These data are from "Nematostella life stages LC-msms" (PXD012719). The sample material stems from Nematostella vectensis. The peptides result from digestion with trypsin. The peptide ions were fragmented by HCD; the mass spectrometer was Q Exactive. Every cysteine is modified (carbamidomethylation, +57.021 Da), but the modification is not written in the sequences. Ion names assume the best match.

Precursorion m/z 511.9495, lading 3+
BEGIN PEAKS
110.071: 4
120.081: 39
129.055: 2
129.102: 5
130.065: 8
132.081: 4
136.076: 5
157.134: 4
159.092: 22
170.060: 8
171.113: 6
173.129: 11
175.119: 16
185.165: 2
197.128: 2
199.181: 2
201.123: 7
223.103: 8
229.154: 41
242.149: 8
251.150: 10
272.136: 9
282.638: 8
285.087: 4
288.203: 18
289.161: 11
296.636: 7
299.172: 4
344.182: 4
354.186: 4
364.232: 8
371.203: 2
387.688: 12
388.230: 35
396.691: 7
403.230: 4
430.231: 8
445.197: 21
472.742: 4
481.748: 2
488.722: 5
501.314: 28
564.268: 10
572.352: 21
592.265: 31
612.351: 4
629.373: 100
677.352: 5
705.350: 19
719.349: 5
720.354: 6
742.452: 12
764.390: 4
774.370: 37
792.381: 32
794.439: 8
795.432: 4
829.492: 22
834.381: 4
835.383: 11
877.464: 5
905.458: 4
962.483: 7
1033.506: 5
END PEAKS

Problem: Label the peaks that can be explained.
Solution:
120.08  imm(F)
171.11  int(LG)
173.13  int(LS-CO)
175.12  y1+
201.12  int(LS)
223.10  b3++
242.15  int(LGA)
272.14  y2-NH3+
289.16  y2+
296.64  b4++
371.20  y3-NH3+
387.69  b6-H2O++
388.23  y3+
396.69  b6++
445.20  b3+
472.74  b8-H2O++
481.75  b8++
501.31  y4+
564.27  a4+
572.35  y5+
592.27  b4+
612.35  y6-NH3+
629.37  y6+
677.35  a5+
705.35  b5+
742.45  y7+
764.39  a6+
774.37  b6-H2O+
792.38  b6+
829.49  y8+
877.46  a7+
905.46  b7+
962.48  b8+

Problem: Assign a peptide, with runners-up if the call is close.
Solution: RQCFLSLGALVNR, probability 99%

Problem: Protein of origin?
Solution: Vitellogenin (NEMVEDRAFT_v1g205229, A7S177), residues 514 to 526.

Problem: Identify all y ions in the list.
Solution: y1, y2, y3, y4, y5, y6, y7 and y8.